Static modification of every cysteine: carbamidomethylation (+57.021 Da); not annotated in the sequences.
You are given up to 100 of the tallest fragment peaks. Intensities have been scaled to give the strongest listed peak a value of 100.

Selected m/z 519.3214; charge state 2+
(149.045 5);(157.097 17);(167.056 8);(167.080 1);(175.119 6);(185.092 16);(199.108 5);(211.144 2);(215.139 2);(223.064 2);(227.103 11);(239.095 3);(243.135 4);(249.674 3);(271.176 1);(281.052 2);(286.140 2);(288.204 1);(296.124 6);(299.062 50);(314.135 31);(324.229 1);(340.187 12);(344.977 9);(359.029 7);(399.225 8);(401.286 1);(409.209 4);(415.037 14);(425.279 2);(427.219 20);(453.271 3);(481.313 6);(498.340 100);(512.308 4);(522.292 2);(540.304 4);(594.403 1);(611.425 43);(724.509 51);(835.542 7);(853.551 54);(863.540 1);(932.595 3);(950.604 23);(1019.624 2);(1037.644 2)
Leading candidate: SPELIPLLR (0.99)
Elemental formula: C48H84N12O13
Theoretical neutral mass: 1036.6281 Da
Explained intensity: 81%
Bond coverage: 8 of 8
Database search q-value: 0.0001
Neutral mass: 1036.628 Da
Fragment annotation:
175.12 y1
288.20 y2
401.29 y3
498.34 y4
249.67 y4 2+
611.43 y5
724.51 y6
853.55 y7
950.60 y8
185.09 b2
314.14 b3
427.22 b4
540.30 b5
271.18 y2-NH3
481.31 y4-NH3
594.40 y5-NH3
835.54 y7-H2O
932.60 y8-H2O
167.08 b2-H2O
296.12 b3-H2O
409.21 b4-H2O
522.29 b5-H2O
157.10 a2
286.14 a3
399.23 a4
512.31 a5
1037.64 prec
199.11 PE-CO internal
211.14 IP internal
215.14 EL-CO internal
227.10 PE internal
243.14 EL internal
324.23 LIP internal
340.19 PEL internal
453.27 PELI internal

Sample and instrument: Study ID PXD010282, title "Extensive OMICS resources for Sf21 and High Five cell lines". Species in the dataset: Spodoptera frugiperda and Trichoplusia ni. Recorded for this sample: strain: High Five; material: cells; extract: tryptic peptides, high pH reversed-phase prefractionated; method: MaxQuant Andromeda peak list, HCD FTMS. The peptides result from digestion with trypsin. Note that fragments of known charge are reported as if singly charged.